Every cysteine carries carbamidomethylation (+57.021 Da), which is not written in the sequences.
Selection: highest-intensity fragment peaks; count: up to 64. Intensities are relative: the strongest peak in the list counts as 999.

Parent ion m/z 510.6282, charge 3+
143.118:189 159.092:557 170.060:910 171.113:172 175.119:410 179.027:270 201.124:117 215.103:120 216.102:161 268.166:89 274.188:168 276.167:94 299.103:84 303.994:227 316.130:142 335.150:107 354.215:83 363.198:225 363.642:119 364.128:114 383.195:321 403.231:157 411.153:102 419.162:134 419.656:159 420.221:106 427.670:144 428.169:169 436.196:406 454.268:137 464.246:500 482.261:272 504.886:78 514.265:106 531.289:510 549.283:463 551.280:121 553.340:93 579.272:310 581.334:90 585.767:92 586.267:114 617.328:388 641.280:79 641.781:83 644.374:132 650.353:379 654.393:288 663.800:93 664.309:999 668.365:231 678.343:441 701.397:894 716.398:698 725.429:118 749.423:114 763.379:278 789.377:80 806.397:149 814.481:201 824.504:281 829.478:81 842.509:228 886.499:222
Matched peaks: y6 = 701.397; b6 = 716.398; y4 = 531.289; y1 = 175.119; b5 = 617.328; b8 = 886.499; y7 = 814.481; y2 = 274.188; y3 = 403.231; b4 = 454.268; y5 = 644.374; y4-17 = 514.265; b7 = 829.478
Possible peptides:
* KPDLYVIGLQEVR	confident, 99%
Molecular formula: C70H116N18O20; Calculated monoisotopic mass: 1528.8613 Da; Mass error: +0.9 ppm; Share of listed intensity explained: 27%; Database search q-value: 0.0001; Taxon: Danio rerio; Order not fixed by the main ion series: K1-L4
Probably co-isolated: VPVADVSVVDLTCR [z=3] - y2 = 335.150; y3 = 436.196; b5 = 482.261; y4 = 549.283; b6 = 581.334; y5 = 664.309; b7 = 668.365; y6 = 763.379

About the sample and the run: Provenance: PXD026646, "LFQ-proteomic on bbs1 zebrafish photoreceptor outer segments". Species sampled: Danio rerio. Experimental condition: material: photoreceptor outer segments (retina); genotype: bbs1 knockout; time: adult, 5 months; extract: sucrose gradient enriched outer segments. Protein cleavage by trypsin. Run on Q Exactive HF, fragmented with HCD.